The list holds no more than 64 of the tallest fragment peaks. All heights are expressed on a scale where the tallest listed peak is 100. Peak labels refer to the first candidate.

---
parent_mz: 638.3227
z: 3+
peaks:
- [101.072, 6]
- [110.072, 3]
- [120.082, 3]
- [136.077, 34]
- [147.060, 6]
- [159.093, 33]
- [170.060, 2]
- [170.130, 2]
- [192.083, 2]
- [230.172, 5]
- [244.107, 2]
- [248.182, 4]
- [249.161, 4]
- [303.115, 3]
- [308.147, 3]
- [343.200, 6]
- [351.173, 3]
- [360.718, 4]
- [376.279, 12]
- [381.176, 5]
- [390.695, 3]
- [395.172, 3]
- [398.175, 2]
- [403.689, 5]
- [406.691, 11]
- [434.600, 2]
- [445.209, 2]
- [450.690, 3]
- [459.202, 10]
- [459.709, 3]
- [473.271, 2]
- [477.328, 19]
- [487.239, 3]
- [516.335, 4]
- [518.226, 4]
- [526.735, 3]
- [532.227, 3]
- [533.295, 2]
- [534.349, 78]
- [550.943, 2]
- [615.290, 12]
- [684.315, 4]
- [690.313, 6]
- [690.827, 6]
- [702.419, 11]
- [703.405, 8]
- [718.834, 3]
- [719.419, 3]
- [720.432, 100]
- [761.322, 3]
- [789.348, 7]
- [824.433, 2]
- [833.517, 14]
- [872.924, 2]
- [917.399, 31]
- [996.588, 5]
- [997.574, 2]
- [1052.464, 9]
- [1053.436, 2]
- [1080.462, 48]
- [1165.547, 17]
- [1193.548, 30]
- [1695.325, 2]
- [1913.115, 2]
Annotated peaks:
376.279	y1 +K[TMT6plex]
477.328	y2 +T
534.349	y3 +G
720.432	y4 +W
360.718	y4++
833.517	y5 +I
996.588	y6 +Y
615.290	b5
308.147	b5++
395.172	b6++ +C[Propionamide]
917.399	b7 +Q
459.202	b7++
1080.462	b8 +Y
1193.548	b9 +I
690.313	b10++ +W
718.834	b11++ +G
516.335	y3-H2O
702.419	y4-H2O
703.405	y4-NH3
450.690	b7-NH3++
532.227	b8-NH3++
1052.464	a8
1165.547	a9
303.115	int QC[Propionamide]
101.072	imm. Q
136.077	imm. Y
159.093	imm. W
230.172	whole tag
Candidates:
* TRDNQC[Propionamide]QYIWGTK[TMT6plex]: confident, 99%
PTMs: propionamide on C6 and a TMT 6/10/11-plex tag on K13
Chemical formula: C80[13C]4H130N23[15N]O25S
Calculated mass: 1911.9464 Da
Precursor error: -0.1 ppm
From protein: Disintegrin and metalloproteinase domain-containing protein 23 (Adam23, Q9R1V7)
Protein positions: 603-615
Organism: Mus musculus
Precursor neutral mass: 1911.946 Da

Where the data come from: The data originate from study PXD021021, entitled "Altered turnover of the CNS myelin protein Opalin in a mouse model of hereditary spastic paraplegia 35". Origin (species): Mus musculus. Conditions of this sample: material: brain myelin; mixed conditions: wild type and FA2H knockout at 6, 13 and 17 months. Proteolysis was carried out with trypsin. Source instrument: LTQ Orbitrap Velos. The software merged each recognised isotope cluster into one peak at charge 1.